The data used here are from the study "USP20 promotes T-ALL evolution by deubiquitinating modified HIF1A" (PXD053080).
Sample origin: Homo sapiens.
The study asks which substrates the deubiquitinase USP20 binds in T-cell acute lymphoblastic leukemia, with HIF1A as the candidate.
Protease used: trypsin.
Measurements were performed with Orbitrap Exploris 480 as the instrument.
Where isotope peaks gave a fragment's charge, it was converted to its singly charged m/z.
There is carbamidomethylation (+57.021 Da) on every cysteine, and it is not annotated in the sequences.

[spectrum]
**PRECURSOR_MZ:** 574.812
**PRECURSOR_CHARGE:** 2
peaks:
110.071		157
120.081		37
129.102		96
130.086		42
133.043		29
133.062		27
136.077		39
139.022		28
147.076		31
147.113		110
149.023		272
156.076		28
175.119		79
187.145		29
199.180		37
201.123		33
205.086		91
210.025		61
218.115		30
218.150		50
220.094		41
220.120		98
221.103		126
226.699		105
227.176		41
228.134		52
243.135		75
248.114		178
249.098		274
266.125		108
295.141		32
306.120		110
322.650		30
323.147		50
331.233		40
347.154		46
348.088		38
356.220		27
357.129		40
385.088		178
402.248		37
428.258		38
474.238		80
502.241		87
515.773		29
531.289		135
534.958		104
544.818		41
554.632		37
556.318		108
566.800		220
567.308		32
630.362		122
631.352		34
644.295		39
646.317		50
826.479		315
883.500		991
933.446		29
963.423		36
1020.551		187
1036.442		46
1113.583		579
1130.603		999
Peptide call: QHGPVVELNR [99%]
Molecular formula: C49H81N17O15; Calculated monoisotopic mass: 1147.6098 Da; Intensity explained: 38%; Backbone bonds with an ion: 7 of 9; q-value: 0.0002; From protein: E3 ubiquitin-protein ligase HERC2 (HERC2, O95714); Protein's organism: Homo sapiens; Order taken from the database: P4-V5, L8-N9
Peak labels:
883.500  y(8)
826.479  y(7)
249.098  b(2)-NH3
1020.551  y(9)
248.114  b(2)-H2O
110.071  imm H
531.289  y(4)
630.362  y(5)
306.120  b(3)-NH3
266.125  b(2)
502.241  b(5)-NH3
175.119  y(1)
323.147  b(3)
402.248  y(3)